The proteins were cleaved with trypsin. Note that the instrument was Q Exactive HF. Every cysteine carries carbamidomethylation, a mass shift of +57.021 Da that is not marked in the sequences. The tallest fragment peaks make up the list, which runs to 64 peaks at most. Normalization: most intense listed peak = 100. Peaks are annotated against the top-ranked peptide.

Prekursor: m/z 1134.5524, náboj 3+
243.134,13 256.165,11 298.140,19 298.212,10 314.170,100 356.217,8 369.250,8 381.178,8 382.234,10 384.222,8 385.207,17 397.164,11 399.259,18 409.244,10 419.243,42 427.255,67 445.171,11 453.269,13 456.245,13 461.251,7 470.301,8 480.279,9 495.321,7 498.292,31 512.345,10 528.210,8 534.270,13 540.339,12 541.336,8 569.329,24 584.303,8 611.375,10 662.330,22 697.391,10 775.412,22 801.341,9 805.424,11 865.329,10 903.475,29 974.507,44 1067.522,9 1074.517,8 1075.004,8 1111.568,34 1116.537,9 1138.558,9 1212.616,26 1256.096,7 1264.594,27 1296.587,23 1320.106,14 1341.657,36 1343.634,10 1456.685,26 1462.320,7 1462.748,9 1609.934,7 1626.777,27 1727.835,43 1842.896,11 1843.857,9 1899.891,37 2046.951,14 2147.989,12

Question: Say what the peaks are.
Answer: 419.243 y3, 534.270 y4, 662.330 y5, 775.412 y6, 903.475 y7, 974.507 y8, 1111.568 y9, 1212.616 y10, 1341.657 y11, 1456.685 y12, 1626.777 y14, 1727.835 y15, 1899.891 y17, 2046.951 y18, 2147.989 y19, 298.212 int. LIA, 356.217 int. ELI, 427.255 int. ELIA

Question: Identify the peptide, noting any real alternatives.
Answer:
- LGELIAVQPDAM(+15.99)TFGDTGLDETHAQIQDLMR (0.98)

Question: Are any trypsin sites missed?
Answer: Zero missed sites.

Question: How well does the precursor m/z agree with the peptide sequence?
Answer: Since the calculated m/z is 1134.5499, the error works out to +2.2 ppm.